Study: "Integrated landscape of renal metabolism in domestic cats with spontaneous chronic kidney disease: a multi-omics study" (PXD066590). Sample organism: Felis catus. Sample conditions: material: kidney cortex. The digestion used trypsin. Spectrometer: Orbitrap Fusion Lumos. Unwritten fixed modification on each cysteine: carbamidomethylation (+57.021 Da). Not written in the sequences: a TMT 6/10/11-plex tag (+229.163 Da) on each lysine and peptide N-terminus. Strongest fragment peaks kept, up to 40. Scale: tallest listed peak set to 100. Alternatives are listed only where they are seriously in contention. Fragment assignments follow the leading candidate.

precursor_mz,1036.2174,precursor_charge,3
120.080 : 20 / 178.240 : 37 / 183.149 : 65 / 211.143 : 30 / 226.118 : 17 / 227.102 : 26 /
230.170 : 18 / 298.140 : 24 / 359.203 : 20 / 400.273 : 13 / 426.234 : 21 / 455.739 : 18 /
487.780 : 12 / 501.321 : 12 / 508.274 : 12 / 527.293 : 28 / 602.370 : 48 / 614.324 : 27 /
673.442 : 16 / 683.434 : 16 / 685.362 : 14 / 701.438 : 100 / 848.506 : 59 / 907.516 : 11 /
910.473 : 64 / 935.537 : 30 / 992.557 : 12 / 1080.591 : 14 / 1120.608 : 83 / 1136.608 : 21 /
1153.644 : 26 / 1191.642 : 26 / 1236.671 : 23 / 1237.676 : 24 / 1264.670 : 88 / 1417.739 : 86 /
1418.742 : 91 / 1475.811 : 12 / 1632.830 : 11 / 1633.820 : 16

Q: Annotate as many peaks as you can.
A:
mz,ion
701.438,b5
1418.742,y14 13C
1264.670,b11
1417.739,y14
1120.608,y11
183.149,internal-PI-28
910.473,y9
848.506,b6
602.370,b4
935.537,b7
211.143,internal-PI
527.293,y5
614.324,y6
227.102,internal-PE
1191.642,y12
1237.676,a11 13C
298.140,internal-PEA
1236.671,a11
1136.608,b10
426.234,internal-QPIS
120.080,immonium F
359.203,y3
455.739,y9(2+)
230.170,whole tag
226.118,internal-QP
673.442,a5
683.434,b5-18
1633.820,y16 13C
685.362,y7
400.273,b2
508.274,internal-PEAPL
992.557,b8
501.321,b3
1632.830,y16

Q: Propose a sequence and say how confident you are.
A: GLTTVFSGSGQPISQPEAPLPQASPAPSR (prob. 0.99)

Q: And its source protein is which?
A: WH2 domain-containing protein (ESPN, A0ABI7ZD47), residues 672 to 700.

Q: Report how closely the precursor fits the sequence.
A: The mass error is +0.2 ppm, as the calculated m/z is 1036.2172.

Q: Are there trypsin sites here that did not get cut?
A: No missed cleavages.